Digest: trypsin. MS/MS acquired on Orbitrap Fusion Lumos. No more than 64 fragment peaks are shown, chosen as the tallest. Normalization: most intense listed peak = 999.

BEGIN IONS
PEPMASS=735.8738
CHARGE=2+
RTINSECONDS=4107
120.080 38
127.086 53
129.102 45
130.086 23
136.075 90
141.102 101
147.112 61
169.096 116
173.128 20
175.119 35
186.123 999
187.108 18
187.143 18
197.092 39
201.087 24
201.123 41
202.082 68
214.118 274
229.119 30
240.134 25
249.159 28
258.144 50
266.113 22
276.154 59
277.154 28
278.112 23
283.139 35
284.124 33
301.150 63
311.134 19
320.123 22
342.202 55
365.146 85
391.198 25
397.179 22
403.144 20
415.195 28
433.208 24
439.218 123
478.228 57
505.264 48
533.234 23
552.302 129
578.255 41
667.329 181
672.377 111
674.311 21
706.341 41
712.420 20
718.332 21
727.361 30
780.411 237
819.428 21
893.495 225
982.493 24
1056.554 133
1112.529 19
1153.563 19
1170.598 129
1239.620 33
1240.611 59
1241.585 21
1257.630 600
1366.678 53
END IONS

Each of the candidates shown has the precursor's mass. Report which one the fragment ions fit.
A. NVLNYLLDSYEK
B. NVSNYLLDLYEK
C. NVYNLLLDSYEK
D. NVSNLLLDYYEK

Option B. Ion matches (b and y): 5 for A, 14 for B, 5 for C and 9 for D.

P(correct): 99%
What each peak is: 147.112 (y(1)+), 276.154 (y(2)+), 439.218 (y(3)+), 552.302 (y(4)+), 667.329 (y(5)+), 780.411 (y(6)+), 893.495 (y(7)+), 1056.554 (y(8)+), 1170.598 (y(9)+), 1257.630 (y(10)+), 214.118 (b(2)+), 301.150 (b(3)+), 415.195 (b(4)+), 578.255 (b(5)+), 129.102 (y(1)-H2O+), 130.086 (y(1)-NH3+), 258.144 (y(2)-H2O+), 1153.563 (y(9)-NH3+), 1239.620 (y(10)-H2O+), 1240.611 (y(10)-NH3+), 197.092 (b(2)-NH3+), 283.139 (b(3)-H2O+), 284.124 (b(3)-NH3+), 397.179 (b(4)-H2O+), 674.311 (b(6)-NH3+), 186.123 (a(2)+), 727.361 (parent-NH3++), 169.096 (VS-H2O internal), 187.108 (VS internal), 201.123 (LD-CO internal), 202.082 (SN internal), 229.119 (LD internal), 249.159 (YL-CO internal), 277.154 (YL internal), 278.112 (NY internal), 342.202 (LLD internal), 365.146 (SNY internal), 391.198 (NYL internal), 478.228 (SNYL internal), 505.264 (YLLD internal), 136.075 (imm. Y)